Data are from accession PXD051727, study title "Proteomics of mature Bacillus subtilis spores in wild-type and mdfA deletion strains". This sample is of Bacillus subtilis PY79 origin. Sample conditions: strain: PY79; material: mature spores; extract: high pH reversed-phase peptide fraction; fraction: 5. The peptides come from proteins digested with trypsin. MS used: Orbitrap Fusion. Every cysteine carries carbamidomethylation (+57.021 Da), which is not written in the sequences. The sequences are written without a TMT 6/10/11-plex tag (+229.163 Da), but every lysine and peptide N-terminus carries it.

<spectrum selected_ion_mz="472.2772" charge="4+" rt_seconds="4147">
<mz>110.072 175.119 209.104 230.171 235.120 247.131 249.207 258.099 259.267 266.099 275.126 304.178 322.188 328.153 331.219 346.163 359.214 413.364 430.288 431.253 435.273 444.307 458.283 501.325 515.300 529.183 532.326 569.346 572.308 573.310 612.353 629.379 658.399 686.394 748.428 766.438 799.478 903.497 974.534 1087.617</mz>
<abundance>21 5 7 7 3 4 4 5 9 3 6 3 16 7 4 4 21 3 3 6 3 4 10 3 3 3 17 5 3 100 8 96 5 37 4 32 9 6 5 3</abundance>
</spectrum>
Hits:
#1 EVDLIIAHHPPIFR, probability 99%
PTMs: only the fixed ones; Chemical formula: C86[13C]4H141N22[15N]O21; Monoisotopic mass: 1885.0777 Da; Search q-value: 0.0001; Measured neutral mass: 1885.080 Da; Order not shown by the fragments: none
Interpreted peaks:
H immonium: 110.072
y1: 175.119
AH internal: 209.104
tag ion: 230.171
HP internal: 235.120
HH-28 internal: 247.131
HH internal: 275.126
y2-18: 304.178
y2: 322.188
a1: 331.219
AHH internal: 346.163
b1: 359.214
a2: 430.288
y3: 435.273
b2: 458.283
y4-17: 515.300
y4: 532.326
b3: 573.310
y5-17: 612.353
y5: 629.379
a4: 658.399
b4: 686.394
y6: 766.438
b5: 799.478
y7: 903.497
y8: 974.534
y9: 1087.617